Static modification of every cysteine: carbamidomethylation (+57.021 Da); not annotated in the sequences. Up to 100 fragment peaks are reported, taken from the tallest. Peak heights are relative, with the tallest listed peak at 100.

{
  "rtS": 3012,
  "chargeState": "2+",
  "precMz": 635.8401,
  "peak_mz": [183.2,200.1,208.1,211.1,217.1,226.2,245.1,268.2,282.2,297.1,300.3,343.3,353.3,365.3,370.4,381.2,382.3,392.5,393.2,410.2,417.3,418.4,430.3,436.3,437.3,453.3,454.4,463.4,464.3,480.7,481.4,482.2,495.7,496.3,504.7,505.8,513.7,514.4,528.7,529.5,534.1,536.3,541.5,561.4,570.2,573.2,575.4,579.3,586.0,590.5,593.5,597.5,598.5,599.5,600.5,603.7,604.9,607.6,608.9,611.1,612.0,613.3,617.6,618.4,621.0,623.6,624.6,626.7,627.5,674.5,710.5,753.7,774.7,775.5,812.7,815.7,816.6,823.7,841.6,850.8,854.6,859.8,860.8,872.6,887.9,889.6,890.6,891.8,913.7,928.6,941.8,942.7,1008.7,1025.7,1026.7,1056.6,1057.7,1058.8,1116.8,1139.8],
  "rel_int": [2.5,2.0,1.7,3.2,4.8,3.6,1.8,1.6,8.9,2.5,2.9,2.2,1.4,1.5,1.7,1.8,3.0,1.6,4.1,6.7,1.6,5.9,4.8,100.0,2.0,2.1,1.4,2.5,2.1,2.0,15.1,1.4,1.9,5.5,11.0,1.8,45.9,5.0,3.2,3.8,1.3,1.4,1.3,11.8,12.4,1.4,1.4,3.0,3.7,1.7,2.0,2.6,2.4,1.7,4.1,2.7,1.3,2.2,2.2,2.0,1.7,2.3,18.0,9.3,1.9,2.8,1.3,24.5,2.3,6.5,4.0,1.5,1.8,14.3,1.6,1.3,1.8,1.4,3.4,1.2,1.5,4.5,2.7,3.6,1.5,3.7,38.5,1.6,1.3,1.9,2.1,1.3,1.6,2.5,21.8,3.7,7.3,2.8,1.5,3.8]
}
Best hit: MLK(+8)DTIMSSTK(+8)
Confidence: confident, 99%
Chemical formula: C40[13C]12H95N9[15N]4O18S2
Monoisotopic mass: 1269.6643 Da
Mass error: +1.0 ppm
Matched intensity: 37%
Cleavages seen: 8 of 10
Protein match: Phosphate acyltransferase (plsX, A6QGC9)
Residues: 242-252
Order not fixed by the main ion series: S9-K11
Annotated peaks:
* 343.3 = y3
* 430.3 = y4
* 496.3 = b4
* 513.7 = y9(2+)
* 561.4 = y5
* 570.2 = y10(2+)
* 579.3 = b5-H2O
* 597.5 = b5
* 626.7 = prec-H2O(2+)
* 674.5 = y6
* 710.5 = b6
* 775.5 = y7
* 841.6 = b7
* 890.6 = y8
* 891.8 = y8 M+1
* 1026.7 = y9
* 1139.8 = y10

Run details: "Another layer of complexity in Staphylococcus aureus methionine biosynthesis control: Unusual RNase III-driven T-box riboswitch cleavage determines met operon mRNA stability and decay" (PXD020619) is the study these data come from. The sample is from Staphylococcus aureus subsp. aureus str. Newman. Enzyme used for proteolysis: trypsin. Fragmentation used: CID. The fragment scans are low resolution (about ±0.5 m/z).